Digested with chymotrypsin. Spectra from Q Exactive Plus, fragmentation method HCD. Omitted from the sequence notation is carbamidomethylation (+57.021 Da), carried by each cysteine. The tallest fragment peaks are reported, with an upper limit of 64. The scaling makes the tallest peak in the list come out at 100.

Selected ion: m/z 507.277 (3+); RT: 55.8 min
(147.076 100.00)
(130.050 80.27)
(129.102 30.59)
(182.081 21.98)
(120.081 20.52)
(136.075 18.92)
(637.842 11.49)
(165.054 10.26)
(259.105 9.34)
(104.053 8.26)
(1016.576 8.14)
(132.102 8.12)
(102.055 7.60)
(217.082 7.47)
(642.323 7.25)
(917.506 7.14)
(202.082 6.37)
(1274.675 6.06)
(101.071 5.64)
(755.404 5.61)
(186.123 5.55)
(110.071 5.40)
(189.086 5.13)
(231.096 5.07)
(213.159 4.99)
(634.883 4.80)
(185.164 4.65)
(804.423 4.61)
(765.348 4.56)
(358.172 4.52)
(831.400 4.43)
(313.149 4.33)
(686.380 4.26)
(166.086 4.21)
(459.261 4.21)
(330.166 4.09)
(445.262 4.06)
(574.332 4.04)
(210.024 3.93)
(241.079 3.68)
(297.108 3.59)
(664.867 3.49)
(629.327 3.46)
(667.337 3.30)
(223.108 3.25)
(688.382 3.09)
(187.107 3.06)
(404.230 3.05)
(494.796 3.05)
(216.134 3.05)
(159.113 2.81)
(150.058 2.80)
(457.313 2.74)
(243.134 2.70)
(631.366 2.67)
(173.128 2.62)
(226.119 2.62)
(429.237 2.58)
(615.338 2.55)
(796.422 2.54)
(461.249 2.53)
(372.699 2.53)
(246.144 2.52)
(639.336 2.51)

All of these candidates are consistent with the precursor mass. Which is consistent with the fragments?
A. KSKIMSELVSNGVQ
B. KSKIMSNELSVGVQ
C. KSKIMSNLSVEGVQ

A, namely KSKIMSELVSNGVQ. Count of matched b and y ions: 10 for A, 6 for B and 6 for C.

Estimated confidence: very high, 99%
Ion assignments: 101.071 -> Imm-Q; 102.055 -> Imm-E; 104.053 -> Imm-M; 130.050 -> y1-NH3; 147.076 -> y1; 159.113 -> int VS-CO; 185.164 -> int LV-CO; 187.107 -> int VS; 189.086 -> int SE-CO; 202.082 -> int SN; 213.159 -> int LV; 216.134 -> b2; 217.082 -> int SE; 243.134 -> int EL; 246.144 -> y2; 259.105 -> int SNG; 330.166 -> int SEL; 358.172 -> int VSNG; 429.237 -> int SELV; 457.313 -> b4; 459.261 -> b8 2+; 629.327 -> b12-NH3 2+; 637.842 -> b12 2+; 804.423 -> b7; 917.506 -> b8; 1016.576 -> b9; 1274.675 -> b12